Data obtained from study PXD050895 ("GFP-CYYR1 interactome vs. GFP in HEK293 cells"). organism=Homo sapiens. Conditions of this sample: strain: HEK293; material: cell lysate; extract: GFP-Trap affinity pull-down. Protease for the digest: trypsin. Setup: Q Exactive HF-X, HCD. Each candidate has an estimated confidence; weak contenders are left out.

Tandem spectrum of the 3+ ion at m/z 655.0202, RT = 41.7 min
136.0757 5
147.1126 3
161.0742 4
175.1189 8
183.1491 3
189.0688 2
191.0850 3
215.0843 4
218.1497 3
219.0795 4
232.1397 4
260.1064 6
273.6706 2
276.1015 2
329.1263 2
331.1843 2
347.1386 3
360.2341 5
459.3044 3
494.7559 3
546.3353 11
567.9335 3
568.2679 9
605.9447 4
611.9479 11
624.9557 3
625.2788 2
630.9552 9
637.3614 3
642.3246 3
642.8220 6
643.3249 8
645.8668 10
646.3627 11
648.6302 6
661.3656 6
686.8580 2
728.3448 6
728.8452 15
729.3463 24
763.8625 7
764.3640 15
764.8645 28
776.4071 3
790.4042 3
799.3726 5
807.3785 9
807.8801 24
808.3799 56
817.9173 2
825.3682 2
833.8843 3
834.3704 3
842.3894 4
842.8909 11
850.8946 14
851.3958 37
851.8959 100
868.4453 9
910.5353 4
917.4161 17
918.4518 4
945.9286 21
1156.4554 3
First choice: KVTYVVIGDGRDEEIAAK
Probability: 90%
Mods: none; Formula: C86H143N23O29; Theoretical neutral mass: 1962.0422 Da; Error: -1.7 ppm; Intensity explained: 6%; Bonds covered: 6 of 17; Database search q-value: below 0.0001; Source protein: Protein phosphatase EYA3 (EYA3, Q99504); Residues: 529-546; Species: Homo sapiens; Residues the ladder does not order: K1-V2, Y4-V5, V6-D9, G10-A16
Annotated peaks: 147.1126 is y1, 218.1497 is y2, 494.7559 is y9(2+), 686.8580 is y13(2+), 817.9173 is y15(2+), 868.4453 is y16(2+), 643.3249 is y6-NH3, 136.0757 is imm. Y